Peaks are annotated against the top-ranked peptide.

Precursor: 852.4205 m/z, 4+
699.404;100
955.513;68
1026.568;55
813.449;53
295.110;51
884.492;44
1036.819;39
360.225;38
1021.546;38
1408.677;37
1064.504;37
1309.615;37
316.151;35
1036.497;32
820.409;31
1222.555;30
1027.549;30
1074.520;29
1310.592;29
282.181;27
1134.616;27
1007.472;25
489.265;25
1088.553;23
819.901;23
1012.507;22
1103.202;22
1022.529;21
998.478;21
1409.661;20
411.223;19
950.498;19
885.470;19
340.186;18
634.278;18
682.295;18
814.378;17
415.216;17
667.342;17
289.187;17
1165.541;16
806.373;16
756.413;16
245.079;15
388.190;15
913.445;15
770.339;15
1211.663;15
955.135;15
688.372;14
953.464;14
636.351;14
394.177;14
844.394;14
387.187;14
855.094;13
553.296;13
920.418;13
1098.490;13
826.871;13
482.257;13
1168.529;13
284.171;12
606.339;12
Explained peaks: 289.187 y(3) +AAK, 360.225 y(4) +A, 489.265 y(5) +E, 699.404 y(7) +PL, 813.449 y(8) +N, 884.492 y(9) +A, 955.513 y(10) +A, 1026.568 y(11) +A, 1211.663 y(12) +K[Carbamidomethyl], 606.339 y(12)++, 855.094 y(23)+++, 955.135 y(26)+++ +NAD, 1036.497 y(28)+++ +DE, 1103.202 y(30)+++ +SL, 415.216 b(4), 1098.490 b(19)++, 282.181 b(3)-H2O, 316.151 int. SLD, 340.186 int. PLE, 411.223 int. PLEA, 482.257 int. PLEAA, 553.296 int. PLEAAA
Peptide call: VSLDENADFRQPEHEALEDK[Carbamidomethyl]AAANPLEAAAK (35%)
Observed mass: 3405.653 Da

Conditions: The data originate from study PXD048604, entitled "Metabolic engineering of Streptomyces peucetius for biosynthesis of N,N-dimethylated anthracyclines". Sample organism: Streptomyces peucetius subsp. caesius. Cleavage enzyme: trypsin. The instrument in this experiment was Q Exactive HF; ions were fragmented by HCD.